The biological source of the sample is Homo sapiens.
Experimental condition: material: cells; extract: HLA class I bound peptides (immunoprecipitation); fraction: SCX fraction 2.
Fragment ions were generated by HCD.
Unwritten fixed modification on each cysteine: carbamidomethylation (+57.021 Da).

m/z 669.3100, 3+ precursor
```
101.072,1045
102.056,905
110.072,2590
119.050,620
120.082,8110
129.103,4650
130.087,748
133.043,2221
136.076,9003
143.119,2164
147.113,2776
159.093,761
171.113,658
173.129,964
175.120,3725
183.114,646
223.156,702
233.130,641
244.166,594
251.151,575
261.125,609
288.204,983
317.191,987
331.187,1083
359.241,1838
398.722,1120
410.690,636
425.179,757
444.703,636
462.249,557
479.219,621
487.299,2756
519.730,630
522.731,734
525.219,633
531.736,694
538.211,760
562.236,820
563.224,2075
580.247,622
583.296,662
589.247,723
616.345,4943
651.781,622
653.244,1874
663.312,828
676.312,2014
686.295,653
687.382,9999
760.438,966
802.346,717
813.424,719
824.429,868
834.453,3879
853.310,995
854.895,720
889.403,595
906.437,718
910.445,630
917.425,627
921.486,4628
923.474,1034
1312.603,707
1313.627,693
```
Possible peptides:
* QGQEHIGSSCSFAEQALR isolated at M+1 [0.90]
Mods: only the fixed ones; Elemental formula: C82H129N27O30S; Share of listed intensity explained: 58%; Cleavages seen: 10 of 17; Taxon: Homo sapiens; Observed mass: 2004.908 Da (M+1 peak); Residues whose order the peaks leave open: Q1-H5, G7-C10
Matched peaks:
101.072,a1
102.056,imm(E)
110.072,imm(H)
120.082,imm(F)
133.043,imm(C(cam))
143.119,int. IG-CO
171.113,int. IG
175.120,y1
223.156,int. HI-CO
251.151,int. HI
288.204,y2
359.241,y3
410.690,b8-NH3++
425.179,b4-H2O
487.299,y4
562.236,b5-H2O
563.224,b5-NH3
580.247,b5
616.345,y5
663.312,parent-NH3+++
676.312,b6-NH3
686.295,b13-H2O++
687.382,y6
834.453,y7
921.486,y8
1312.603,y12